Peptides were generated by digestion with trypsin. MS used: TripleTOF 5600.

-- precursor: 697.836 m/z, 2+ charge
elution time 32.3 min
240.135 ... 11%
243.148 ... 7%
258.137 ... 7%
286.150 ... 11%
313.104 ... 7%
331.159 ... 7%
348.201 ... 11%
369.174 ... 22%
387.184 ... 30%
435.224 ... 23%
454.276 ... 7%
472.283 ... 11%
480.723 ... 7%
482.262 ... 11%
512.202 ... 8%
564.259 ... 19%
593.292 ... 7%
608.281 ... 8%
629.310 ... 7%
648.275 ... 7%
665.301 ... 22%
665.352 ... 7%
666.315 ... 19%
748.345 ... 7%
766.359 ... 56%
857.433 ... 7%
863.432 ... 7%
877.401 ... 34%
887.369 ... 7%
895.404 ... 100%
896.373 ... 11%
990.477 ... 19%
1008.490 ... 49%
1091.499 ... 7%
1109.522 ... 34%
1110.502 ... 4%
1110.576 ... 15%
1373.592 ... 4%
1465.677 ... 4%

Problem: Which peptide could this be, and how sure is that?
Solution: GDLTIETTESNSK, very high, 99%

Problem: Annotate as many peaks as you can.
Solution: 435.22: y4 | 564.26: y5 | 665.30: y6 | 766.36: y7 | 895.40: y8 | 1008.49: y9 | 1109.52: y10 | 387.18: b4 | 629.31: b6 | 331.16: y3-NH3 | 648.28: y6-NH3 | 748.35: y7-H2O | 877.40: y8-H2O | 990.48: y9-H2O | 1091.50: y10-H2O | 369.17: b4-H2O | 482.26: b5-H2O

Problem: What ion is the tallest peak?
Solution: That peak, m/z 895.404, is y8: the last 8 residues (ETTESNSK), charge 1+.